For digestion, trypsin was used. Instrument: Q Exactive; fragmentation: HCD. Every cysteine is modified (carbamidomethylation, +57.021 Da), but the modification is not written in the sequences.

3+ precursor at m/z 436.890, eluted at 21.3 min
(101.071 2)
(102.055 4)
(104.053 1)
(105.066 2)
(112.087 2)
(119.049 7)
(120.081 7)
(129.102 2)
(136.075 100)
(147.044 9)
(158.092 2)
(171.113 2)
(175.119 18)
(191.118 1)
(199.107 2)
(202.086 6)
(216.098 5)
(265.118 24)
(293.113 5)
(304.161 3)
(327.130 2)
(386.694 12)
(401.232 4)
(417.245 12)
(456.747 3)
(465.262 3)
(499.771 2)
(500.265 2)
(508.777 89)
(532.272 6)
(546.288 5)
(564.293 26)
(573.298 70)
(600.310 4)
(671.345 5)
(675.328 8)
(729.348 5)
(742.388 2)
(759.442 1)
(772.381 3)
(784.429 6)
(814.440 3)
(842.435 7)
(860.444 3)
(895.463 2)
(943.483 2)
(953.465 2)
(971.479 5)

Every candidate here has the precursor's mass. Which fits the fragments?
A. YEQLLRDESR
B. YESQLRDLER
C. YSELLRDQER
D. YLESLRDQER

Choice B, YESQLRDLER.

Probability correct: 0.99
Matched peaks:
136.08  Y immonium
508.78  y(8) 2+
573.30  y(9) 2+
564.29  y(9)-H2O 2+
265.12  a(2)
175.12  y(1)
417.25  y(3)
784.43  y(6)-NH3
532.27  y(4)
671.35  y(5)-NH3
216.10  int. SQ
293.11  b(2)
102.06  E immonium
401.23  y(6) 2+
465.26  y(7) 2+
304.16  y(2)
456.75  y(7)-NH3 2+
500.27  y(8)-NH3 2+
158.09  y(1)-NH3
499.77  y(8)-H2O 2+
101.07  Q immonium
112.09  R-NH3 immonium